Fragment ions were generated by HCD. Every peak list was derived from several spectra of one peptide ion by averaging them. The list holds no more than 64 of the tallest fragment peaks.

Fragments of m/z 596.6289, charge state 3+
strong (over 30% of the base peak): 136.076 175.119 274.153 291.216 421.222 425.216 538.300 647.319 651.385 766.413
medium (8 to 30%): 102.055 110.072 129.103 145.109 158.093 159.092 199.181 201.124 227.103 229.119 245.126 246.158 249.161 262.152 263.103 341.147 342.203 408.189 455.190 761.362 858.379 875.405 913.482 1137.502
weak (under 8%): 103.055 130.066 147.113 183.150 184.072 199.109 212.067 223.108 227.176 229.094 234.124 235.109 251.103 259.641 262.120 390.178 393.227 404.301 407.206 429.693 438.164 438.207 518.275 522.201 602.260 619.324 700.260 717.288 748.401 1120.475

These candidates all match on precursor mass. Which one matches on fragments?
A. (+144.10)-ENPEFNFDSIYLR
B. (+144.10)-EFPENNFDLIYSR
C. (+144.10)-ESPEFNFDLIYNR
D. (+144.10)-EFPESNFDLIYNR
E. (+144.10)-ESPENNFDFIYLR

Answer: B, (+144.10)-EFPENNFDLIYSR. A count of matched b and y ions gives 8 for A, 14 for B, 2 for C, 5 for D and 2 for E.

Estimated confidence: 99%
Fragment matches:
m/z 102.055: imm E
m/z 136.076: imm Y
m/z 145.109: whole tag
m/z 158.093: y1-NH3
m/z 175.119: y1
m/z 199.109: internal PE-CO
m/z 199.181: internal LI-CO
m/z 201.124: internal DL-CO
m/z 223.108: internal YS-CO
m/z 227.103: internal PE
m/z 227.176: internal LI
m/z 229.094: internal NN
m/z 229.119: internal DL
m/z 234.124: internal NF-CO
m/z 235.109: internal FD-CO
m/z 245.126: y2-NH3
m/z 246.158: a1
m/z 251.103: internal YS
m/z 262.120: internal NF
m/z 262.152: y2
m/z 263.103: internal FD
m/z 274.153: b1
m/z 341.147: internal PEN
m/z 342.203: internal DLI
m/z 393.227: a2
m/z 407.206: y3-H2O
m/z 408.189: y3-NH3
m/z 421.222: b2
m/z 425.216: y3
m/z 455.190: internal PENN
m/z 518.275: b3
m/z 538.300: y4
m/z 602.260: internal PENNF
m/z 619.324: a4
m/z 647.319: b4
m/z 651.385: y5
m/z 717.288: internal PENNFD
m/z 748.401: y6-H2O
m/z 761.362: b5
m/z 766.413: y6
m/z 858.379: b6-NH3
m/z 875.405: b6
m/z 913.482: y7
m/z 1120.475: b8-NH3
m/z 1137.502: b8